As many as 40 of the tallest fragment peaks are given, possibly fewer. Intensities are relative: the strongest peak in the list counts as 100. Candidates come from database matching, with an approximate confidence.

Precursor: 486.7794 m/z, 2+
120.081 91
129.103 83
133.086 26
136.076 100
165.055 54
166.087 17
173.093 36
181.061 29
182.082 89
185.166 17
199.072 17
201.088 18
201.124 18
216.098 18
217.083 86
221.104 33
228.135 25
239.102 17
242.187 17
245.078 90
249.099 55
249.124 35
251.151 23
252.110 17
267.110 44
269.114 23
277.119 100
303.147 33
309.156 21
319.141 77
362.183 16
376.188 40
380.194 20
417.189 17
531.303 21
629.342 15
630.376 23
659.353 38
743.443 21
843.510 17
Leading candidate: EHILKIGY (prob. 0.99)
Modified residues: none; Theoretical neutral mass: 971.5440 Da; Error: +0.2 ppm; Matched intensity: 23%; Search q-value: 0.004; From protein: Cytosolic 5'-nucleotidase 3A (NT5C3A, Q9H0P0); Species: Homo sapiens; Measured neutral mass: 971.544 Da; Order not shown by the fragments: L4-I6
Annotation:
136.076,Y immonium
182.082,y1+
239.102,y2+
249.099,b2-H2O+
267.110,b2+
362.183,b3-H2O+
380.194,b3+
843.510,y7+

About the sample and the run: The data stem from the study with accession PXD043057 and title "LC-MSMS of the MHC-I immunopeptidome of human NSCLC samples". In terms of species, the sample is from Homo sapiens. Conditions of this sample: material: lung tumor tissue; clinical group: non-small cell lung carcinoma; extract: MHC class I immunoprecipitation (W6/32), eluted peptides. No protease digestion was performed before the peptides were measured. Analysis was carried out on orbitrap.